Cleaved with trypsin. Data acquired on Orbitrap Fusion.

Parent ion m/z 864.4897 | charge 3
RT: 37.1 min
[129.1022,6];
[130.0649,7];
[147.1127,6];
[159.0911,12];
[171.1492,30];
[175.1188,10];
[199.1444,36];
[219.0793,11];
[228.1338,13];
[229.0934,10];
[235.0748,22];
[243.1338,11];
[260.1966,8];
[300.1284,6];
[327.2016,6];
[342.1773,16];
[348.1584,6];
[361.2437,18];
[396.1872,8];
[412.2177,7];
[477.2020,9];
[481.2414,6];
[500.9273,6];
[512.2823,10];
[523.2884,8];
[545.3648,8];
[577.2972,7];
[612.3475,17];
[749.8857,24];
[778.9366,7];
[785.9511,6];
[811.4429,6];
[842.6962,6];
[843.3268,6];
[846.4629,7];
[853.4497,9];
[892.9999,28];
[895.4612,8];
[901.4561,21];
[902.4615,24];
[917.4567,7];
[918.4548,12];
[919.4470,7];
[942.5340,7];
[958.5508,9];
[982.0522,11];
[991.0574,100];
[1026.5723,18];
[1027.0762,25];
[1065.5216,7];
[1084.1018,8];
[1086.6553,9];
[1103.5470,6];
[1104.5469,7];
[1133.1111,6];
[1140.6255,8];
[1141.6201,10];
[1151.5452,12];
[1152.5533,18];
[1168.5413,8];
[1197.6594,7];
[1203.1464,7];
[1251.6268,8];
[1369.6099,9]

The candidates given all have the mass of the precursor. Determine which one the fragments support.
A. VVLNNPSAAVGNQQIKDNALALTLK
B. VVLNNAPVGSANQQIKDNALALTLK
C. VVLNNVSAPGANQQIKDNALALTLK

VVLNNAPVGSANQQIKDNALALTLK, choice B.

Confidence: 0.99
Explained peaks: y1-18 = 129.1022 | y1 = 147.1127 | a2 = 171.1492 | b2 = 199.1444 | y2 = 260.1966 | internal-NNA = 300.1284 | internal-VLN = 327.2016 | internal-LNN = 342.1773 | y3 = 361.2437 | internal-PVGSA = 412.2177 | b5-17 = 523.2884 | y5 = 545.3648 | y17^2 = 892.9999 | y18^2 = 942.5340 | y9 = 958.5508 | y19-18^2 = 982.0522 | y19^2 = 991.0574 | y20^2 = 1026.5723 | y20^2 iso1 = 1027.0762 | y10 = 1086.6553 | y22^2 = 1140.6255
Further peaks fit a co-eluting peptide: SM[Oxidation]LEVSYPMENGVVR, charge 2, m/z 863.91; its peaks: y1 = 175.1188 | b2 = 235.0748 | b3 = 348.1584 | b4 = 477.2020 | y8 = 901.4561 | y10 = 1151.5452